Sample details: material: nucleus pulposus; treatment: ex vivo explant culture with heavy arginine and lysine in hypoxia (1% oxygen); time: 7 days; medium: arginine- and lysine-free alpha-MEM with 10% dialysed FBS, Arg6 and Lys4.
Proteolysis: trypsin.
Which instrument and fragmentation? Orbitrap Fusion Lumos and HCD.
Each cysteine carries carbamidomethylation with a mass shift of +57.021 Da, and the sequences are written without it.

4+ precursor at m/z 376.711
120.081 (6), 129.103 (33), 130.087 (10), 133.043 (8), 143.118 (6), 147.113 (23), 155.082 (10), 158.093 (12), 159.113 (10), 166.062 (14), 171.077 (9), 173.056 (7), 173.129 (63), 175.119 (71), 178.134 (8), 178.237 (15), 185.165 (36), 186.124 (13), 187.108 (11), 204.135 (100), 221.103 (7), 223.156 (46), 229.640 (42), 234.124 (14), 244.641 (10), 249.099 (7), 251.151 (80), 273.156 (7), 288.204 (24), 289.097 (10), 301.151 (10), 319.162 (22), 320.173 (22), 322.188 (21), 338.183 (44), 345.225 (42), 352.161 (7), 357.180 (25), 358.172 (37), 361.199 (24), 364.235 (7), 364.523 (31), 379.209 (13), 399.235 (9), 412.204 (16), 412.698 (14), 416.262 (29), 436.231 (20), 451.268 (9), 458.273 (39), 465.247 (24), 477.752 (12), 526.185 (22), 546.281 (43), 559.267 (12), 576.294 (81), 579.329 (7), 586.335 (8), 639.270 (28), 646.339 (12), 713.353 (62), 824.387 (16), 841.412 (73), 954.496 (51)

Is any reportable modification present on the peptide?
Modifications to report: none.

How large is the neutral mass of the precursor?
From (m/z − 1.00728) × 4 we get 1502.815 Da.

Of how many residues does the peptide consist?
Peptide length = 12 residues.

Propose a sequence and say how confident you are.
LVSLHLQHCQIR - confident

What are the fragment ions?
imm(C(cam))	133.043
y1-NH3	158.093
y1	175.119
a2	185.165
y2	288.204
internal SLH-H2O	320.173
internal SLH	338.183
y5++	357.180
internal LHL	364.235
y8+++	364.523
internal HLQ	379.209
y3-NH3	399.235
y6-NH3++	412.698
y3	416.262
internal SLHL	451.268
y7++	477.752
y8++	546.281
y4-NH3	559.267
y4	576.294
y10++	646.339
y5	713.353
y6-NH3	824.387
y6	841.412
y7	954.496

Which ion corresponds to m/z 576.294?
Identity of m/z 576.294: y4 - the last 4 residues (CQIR), charge 1+.

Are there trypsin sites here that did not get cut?
None were missed.